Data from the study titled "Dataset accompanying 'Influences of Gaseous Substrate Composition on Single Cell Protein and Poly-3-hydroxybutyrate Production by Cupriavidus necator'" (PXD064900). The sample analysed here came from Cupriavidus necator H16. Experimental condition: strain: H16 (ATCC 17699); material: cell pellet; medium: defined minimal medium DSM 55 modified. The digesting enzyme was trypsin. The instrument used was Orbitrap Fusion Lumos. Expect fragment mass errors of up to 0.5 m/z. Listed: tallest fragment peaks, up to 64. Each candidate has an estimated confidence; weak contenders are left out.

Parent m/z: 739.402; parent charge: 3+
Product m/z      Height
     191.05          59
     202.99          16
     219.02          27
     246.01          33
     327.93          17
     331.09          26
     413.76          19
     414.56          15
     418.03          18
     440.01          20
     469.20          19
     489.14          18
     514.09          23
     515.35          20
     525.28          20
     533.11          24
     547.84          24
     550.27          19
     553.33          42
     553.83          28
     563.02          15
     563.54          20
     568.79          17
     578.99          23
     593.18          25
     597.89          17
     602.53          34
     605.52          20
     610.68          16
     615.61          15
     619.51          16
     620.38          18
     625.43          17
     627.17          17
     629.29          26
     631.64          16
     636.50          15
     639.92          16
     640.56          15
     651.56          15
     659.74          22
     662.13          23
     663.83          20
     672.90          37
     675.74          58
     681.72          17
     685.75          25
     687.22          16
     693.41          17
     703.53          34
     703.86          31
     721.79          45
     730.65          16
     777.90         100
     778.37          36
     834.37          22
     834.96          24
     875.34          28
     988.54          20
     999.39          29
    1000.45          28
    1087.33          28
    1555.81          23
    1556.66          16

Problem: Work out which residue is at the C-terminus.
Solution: Residue: arginine (R).

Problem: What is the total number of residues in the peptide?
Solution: Number of residues: 21.

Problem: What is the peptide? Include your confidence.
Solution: AFNDTLPLTGVVLTKLDGDAR
Match confidence: high

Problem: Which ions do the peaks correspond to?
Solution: a2 = 191.05; b2 = 219.02; y2 = 246.01; y4 = 418.03; y5 = 533.11; b6 = 662.13; y13-H2O²⁺ = 663.83; y13²⁺ = 672.90; b14²⁺ = 721.79; y15²⁺ = 777.90; y16²⁺ = 834.96; y8 = 875.34; y9 = 988.54; y19²⁺ = 999.39

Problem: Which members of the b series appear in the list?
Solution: b2, b6 and b14.

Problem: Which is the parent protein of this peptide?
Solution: Signal recognition particle protein (ffh, Q0K6Q5), residues 243 to 263.